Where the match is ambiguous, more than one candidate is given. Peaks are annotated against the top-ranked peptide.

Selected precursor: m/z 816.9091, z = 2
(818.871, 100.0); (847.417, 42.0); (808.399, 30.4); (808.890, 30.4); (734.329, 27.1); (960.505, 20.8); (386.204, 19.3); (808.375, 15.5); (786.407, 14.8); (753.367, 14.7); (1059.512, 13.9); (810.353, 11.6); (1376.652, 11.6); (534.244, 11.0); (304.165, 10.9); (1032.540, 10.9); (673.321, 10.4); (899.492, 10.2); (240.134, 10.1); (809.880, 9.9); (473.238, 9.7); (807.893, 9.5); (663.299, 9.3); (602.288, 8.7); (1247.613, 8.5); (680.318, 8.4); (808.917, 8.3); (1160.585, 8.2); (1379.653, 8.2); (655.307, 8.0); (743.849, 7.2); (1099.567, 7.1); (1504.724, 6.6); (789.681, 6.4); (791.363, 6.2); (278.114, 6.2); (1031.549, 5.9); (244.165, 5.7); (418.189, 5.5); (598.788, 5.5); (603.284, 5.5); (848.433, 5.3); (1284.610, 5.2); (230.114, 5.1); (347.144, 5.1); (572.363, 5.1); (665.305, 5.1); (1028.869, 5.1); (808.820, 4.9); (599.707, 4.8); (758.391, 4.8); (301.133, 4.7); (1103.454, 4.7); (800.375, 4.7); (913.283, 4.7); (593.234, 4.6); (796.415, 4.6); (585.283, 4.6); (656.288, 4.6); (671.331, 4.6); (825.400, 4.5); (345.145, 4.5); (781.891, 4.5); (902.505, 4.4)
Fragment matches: {"y2": 304.165, "y4": 534.244, "y5": 663.299, "y6": 734.329, "y7": 847.417, "y8": 960.505, "y9": 1031.549, "y10": 1160.585, "y11": 1247.613, "y12": 1376.652, "y13": 1504.724, "b3": 386.204, "b4": 473.238, "b5": 602.288, "b6": 673.321, "b7": 786.407, "b8": 899.492, "b10": 1099.567, "y12-NH3 2+": 680.318, "y13-H2O 2+": 743.849, "b2-NH3": 240.134, "b6-H2O": 655.307, "b6-NH3": 656.288, "precursor-H2O 2+": 807.893, "precursor-NH3 2+": 808.399, "int. QES": 345.145}
Peptide candidates:
  KQESEAILAETEER (high, 99%)
Modified residues: none; Theoretical neutral mass: 1631.8002 Da; Matched intensity: 47%; Bond coverage: 11 of 13

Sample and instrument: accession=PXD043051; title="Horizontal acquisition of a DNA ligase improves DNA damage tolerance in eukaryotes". The sample originates from Adineta vaga. Recorded for this sample: material: whole animal soluble protein extract. Digestion was done with trypsin. The data come from timsTOF Pro.